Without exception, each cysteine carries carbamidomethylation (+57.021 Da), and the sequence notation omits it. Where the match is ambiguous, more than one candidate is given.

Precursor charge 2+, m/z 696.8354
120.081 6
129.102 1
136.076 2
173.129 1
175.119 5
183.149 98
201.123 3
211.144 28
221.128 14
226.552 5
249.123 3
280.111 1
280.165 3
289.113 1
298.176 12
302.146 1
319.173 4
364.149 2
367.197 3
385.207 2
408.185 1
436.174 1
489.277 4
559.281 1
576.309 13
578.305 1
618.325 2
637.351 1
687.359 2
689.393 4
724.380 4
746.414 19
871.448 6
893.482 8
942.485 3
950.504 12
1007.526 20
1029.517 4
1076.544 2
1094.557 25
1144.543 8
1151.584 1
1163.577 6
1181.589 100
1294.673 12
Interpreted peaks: 175.119 y1 +R; 637.351 y5; 724.380 y6 +S; 871.448 y7 +F; 942.485 y8 +A; 1029.517 y9 +S; 1144.543 y10 +D; 249.123 b2 +TF; 364.149 b3 +D; 221.128 a2; 120.081 immonium F
Rank 1: TFDSAFSFAMIR (probable, 90%)
Calculated mass: 1391.6544 Da | Mass error: +1.3 ppm | Intensity explained: 12% | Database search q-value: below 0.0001 | Source protein: 3-oxoacid CoA-transferase, B subunit (Ferpe_0537, H9UAY2) | Position in protein: 83-94 | Protein's organism: Fervidobacterium pennivorans | Residues whose order the peaks leave open: T1-F2, F8-I11

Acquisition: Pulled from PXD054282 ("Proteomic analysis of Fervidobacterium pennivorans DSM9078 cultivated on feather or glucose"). The biological source of the sample is Fervidobacterium pennivorans DSM 9078. Experimental condition: strain: DSM 9078; genome: CP003260. Proteins were subjected to digestion with trypsin. Spectra from Orbitrap Exploris 480.